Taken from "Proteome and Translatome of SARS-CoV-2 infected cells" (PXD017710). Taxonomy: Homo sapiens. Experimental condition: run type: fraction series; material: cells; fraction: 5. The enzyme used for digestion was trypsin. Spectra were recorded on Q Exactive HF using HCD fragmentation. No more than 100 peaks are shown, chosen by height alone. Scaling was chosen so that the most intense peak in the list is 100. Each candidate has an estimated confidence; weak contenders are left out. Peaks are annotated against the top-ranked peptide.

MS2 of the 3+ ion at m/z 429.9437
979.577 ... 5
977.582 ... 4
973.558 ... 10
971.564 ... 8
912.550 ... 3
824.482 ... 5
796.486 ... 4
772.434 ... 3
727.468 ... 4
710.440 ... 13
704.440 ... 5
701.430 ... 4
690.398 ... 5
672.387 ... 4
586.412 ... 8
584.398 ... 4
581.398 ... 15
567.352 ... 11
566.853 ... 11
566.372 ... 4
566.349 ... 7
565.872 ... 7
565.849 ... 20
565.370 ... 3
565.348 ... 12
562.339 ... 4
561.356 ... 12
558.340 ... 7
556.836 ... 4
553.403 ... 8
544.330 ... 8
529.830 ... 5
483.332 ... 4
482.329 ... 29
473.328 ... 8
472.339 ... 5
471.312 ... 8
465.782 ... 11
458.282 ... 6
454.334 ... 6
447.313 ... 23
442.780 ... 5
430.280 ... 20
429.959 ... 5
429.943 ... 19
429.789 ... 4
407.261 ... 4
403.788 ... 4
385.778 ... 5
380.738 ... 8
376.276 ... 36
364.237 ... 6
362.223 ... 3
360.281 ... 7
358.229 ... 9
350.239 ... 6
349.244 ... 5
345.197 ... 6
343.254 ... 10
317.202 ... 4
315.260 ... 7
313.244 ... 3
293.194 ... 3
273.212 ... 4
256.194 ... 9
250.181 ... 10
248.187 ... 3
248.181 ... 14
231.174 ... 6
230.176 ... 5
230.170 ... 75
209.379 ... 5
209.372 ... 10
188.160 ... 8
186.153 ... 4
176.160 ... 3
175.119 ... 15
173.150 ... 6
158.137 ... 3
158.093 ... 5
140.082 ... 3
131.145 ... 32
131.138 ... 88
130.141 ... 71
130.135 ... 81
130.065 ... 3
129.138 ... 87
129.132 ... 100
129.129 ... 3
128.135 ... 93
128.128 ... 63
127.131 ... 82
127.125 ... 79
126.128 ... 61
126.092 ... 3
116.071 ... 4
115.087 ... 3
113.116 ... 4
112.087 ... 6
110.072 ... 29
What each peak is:
mz,ion
112.087,imm(R-NH3)
126.128,tag reporter
127.125,tag reporter
127.131,tag reporter
128.128,tag reporter
128.135,tag reporter
129.129,tag reporter
129.132,tag reporter
129.138,tag reporter
130.135,tag reporter
130.141,tag reporter
131.138,tag reporter
131.145,tag reporter
230.170,tag ion
231.174,tag ion 13C
250.181,b2(2+)
315.260,a1
343.254,b1
364.237,b4(2+)
376.276,y1
429.943,p(3+)
430.280,p(3+) 13C
447.313,y2
482.329,b2-NH3
483.332,b2-NH3 13C
544.330,y3-NH3
561.356,y3
581.398,b3-NH3
672.387,y4-H2O
690.398,y4
710.440,b4-NH3
727.468,b4
772.434,y5-NH3
824.482,b5-NH3
912.550,b6
Possible peptides:
1. [+229.1629]-LRVENAK[+229.1629] (confidence 99%)
Mods: a TMT 6/10/11-plex tag on the N-terminus and a TMT 6/10/11-plex tag on K7 | Formula: C51[13C]8H104N14[15N]2O15 | Calculated mass: 1286.8076 Da | Mass error: +1.3 ppm | Bond coverage: 6 of 6 | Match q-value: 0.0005 | Source protein: Aminoacyl tRNA synthase complex-interacting multifunctional protein 1 (AIMP1, Q12904) | Measured neutral mass: 1286.809 Da